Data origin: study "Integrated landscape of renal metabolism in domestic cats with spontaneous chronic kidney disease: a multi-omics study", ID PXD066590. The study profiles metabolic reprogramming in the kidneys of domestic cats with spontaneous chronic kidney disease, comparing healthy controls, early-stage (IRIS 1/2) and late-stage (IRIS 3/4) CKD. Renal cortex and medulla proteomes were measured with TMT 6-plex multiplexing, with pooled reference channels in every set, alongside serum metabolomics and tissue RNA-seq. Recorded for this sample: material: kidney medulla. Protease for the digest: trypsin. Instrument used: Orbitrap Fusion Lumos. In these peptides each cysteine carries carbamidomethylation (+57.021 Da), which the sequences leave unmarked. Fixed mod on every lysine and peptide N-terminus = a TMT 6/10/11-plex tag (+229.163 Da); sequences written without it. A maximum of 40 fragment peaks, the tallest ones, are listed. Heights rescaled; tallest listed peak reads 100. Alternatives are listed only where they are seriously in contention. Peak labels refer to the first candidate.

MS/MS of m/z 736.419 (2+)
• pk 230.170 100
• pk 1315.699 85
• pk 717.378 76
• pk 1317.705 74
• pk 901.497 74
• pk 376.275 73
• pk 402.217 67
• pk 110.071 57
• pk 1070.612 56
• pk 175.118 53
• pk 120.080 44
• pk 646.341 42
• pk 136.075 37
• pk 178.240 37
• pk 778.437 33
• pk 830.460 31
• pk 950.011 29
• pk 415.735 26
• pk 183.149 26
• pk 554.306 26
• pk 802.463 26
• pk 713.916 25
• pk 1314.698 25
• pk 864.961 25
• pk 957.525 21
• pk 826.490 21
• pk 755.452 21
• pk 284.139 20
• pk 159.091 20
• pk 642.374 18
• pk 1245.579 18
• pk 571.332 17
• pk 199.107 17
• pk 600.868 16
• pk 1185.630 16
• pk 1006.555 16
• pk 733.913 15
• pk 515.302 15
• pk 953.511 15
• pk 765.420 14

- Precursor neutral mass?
  In daltons, 1470.823, from (m/z − 1.00728) × 2.

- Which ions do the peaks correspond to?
  y1 175.12, y4 571.33, y5 642.37, y6 755.45, y7 826.49, y8 957.53, y9 1070.61, y10 1185.63, b2 402.22, b3 515.30, b4 646.34, b5 717.38, b6 830.46, b7 901.50, y4-NH3 554.31, a6 802.46, int PW 284.14, immonium W 159.09, tag ion 230.17

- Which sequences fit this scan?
  1. GDIMAIAPWIR: 0.99